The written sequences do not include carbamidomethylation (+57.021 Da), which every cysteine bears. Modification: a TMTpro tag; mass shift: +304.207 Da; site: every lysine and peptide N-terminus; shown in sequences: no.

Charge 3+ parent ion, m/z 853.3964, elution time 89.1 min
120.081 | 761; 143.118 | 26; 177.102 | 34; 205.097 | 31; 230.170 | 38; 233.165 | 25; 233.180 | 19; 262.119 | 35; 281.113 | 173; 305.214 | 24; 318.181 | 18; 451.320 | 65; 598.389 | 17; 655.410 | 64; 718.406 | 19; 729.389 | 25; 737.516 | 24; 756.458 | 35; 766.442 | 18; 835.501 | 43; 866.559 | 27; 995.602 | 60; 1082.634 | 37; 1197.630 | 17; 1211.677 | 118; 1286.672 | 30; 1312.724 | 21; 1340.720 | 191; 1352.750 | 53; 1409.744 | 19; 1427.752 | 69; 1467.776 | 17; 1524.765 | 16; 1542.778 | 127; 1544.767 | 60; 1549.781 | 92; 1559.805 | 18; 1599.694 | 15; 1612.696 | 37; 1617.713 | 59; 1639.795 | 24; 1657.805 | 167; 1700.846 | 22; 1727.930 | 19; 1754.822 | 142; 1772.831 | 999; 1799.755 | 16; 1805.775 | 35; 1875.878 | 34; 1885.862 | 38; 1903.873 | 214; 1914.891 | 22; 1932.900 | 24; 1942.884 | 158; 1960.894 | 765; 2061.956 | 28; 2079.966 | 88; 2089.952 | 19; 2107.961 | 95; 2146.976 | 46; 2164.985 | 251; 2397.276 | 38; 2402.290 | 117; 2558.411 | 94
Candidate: KEESEESDDDMGFGLFD 0.99
Molecular formula: C97[13C]14H166N20[15N]4O42S
Monoisotopic mass: 2557.1663 Da
Mass error: +0.4 ppm
Explained intensity: 80%
Cleavages seen: 15 of 16
From protein: Large ribosomal subunit protein P2 (Rplp2, P02401)
Species: Rattus norvegicus
Residues the ladder does not order: F16-D17
Labelled peaks:
120.081: F immonium
177.102: GF-CO internal
205.097: GF internal
262.119: GFG internal
281.113: y2
305.214: intact tag
318.181: FGL internal
737.516: b1
866.559: b2
995.602: b3
1082.634: b4
1211.677: b5
1312.724: a6
1340.720: b6
1409.744: b7-H2O
1427.752: b7
1524.765: b8-H2O
1542.778: b8
1639.795: b9-H2O
1657.805: b9
1754.822: b10-H2O
1772.831: b10
1875.878: a11
1885.862: b11-H2O
1903.873: b11
1932.900: a12
1942.884: b12-H2O
1960.894: b12
2079.966: a13
2089.952: b13-H2O
2107.961: b13
2146.976: b14-H2O
2164.985: b14

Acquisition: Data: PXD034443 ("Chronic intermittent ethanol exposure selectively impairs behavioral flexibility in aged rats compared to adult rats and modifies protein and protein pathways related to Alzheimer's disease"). The sample was sourced from Rattus norvegicus. Sample conditions: material: hippocampus; time: young adult (8 weeks old at start); tmt mix: ethanol gavage and water gavage rats; fraction: 12. Digestion enzyme: trypsin. The experiment used Q Exactive HF as its mass spectrometer.